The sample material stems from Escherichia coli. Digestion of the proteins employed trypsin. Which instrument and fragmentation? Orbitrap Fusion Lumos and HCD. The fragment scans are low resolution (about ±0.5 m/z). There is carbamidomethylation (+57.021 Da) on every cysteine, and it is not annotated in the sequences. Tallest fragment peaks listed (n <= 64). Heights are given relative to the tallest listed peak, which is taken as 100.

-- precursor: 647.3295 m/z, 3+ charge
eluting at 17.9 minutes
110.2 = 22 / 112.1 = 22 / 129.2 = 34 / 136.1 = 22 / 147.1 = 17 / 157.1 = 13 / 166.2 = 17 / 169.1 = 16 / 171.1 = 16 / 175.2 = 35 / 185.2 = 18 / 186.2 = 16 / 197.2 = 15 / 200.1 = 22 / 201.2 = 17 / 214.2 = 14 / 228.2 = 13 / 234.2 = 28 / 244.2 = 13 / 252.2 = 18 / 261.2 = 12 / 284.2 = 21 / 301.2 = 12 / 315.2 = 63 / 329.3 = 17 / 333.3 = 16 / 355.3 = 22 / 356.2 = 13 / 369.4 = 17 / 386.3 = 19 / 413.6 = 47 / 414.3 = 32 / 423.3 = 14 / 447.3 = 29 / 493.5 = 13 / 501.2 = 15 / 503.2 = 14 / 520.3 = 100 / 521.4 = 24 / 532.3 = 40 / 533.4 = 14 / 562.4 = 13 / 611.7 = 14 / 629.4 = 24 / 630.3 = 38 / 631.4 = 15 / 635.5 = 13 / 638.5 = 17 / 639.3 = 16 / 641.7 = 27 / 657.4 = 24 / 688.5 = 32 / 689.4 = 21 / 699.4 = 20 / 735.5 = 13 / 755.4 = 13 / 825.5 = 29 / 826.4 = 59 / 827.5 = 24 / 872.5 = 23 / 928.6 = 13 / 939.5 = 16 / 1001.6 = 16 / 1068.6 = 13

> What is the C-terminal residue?
Arginine, R.

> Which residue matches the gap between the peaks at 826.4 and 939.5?
Observed difference: 113.1. Matching residue: leucine or isoleucine (L/I). Residue mass: 113.1.

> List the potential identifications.
- QANRGEVALENTHPFTR: 0.99

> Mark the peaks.
175.2 -> y1+, 423.3 -> y3+, 520.3 -> y4+, 657.4 -> y5+, 872.5 -> y7+, 1001.6 -> y8+, 200.1 -> b2+, 755.4 -> b7+, 826.4 -> b8+, 413.6 -> b8++, 939.5 -> b9+, 1068.6 -> b10+, 157.1 -> y1-H2O+, 110.2 -> immonium H, 521.4 -> y4+ iso1, 827.5 -> b8+ iso1

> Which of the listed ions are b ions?
b2, b7, b8, b9 and b10.

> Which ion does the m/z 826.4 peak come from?
At m/z 826.4 the ion is b8+, which denotes the first 8 residues (QANRGEVA), charge 1+.

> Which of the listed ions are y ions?
y1, y3, y4, y5, y7 and y8.